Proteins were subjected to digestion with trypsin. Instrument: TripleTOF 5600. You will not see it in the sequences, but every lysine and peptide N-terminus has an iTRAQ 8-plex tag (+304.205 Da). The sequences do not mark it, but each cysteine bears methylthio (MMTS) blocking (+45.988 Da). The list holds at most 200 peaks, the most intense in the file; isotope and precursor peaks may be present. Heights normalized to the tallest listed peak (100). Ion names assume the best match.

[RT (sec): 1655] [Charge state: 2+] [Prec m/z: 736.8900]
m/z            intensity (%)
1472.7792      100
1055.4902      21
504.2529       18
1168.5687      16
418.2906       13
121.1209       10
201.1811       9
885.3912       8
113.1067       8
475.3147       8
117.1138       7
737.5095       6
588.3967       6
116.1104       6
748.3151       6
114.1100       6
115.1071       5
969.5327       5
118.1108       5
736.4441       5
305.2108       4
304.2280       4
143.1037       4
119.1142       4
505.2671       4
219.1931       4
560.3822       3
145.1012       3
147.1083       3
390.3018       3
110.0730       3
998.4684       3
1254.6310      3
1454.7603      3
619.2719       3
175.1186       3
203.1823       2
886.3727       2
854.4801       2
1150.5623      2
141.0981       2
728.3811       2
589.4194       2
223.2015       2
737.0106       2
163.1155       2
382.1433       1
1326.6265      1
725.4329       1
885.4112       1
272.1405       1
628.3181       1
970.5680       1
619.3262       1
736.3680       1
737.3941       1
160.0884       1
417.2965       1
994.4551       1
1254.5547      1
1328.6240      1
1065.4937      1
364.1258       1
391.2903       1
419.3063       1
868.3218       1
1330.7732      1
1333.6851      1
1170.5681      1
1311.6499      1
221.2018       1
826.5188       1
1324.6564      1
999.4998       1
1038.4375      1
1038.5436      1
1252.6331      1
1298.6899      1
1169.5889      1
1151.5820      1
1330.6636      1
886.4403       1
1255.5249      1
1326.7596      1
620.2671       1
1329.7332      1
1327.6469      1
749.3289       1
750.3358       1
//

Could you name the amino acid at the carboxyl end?
Residue: arginine (R).

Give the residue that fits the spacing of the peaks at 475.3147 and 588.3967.
The spacing of 113.0820 matches leucine or isoleucine (L/I), whose residue mass is 113.0841.

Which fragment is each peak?
175.1186: y1+
504.2529: y4+
619.2719: y5+
748.3151: y6+
885.3912: y7+
998.4684: y8+
1055.4902: y9+
418.2906: b1+
475.3147: b2+
588.3967: b3+
969.5327: b6+
272.1405: y2-NH3+
1038.4375: y9-NH3+
1038.5436: b7-H2O+
390.3018: a1+
728.3811: precursor-NH3++
1472.7792: precursor+
110.0730: imm. H
305.2108: cleaved tag
113.1067: reporter ion
114.1100: reporter ion
115.1071: reporter ion
116.1104: reporter ion
117.1138: reporter ion
118.1108: reporter ion
119.1142: reporter ion
121.1209: reporter ion

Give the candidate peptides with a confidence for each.
LGIHEDSQNR
Confidence: 0.99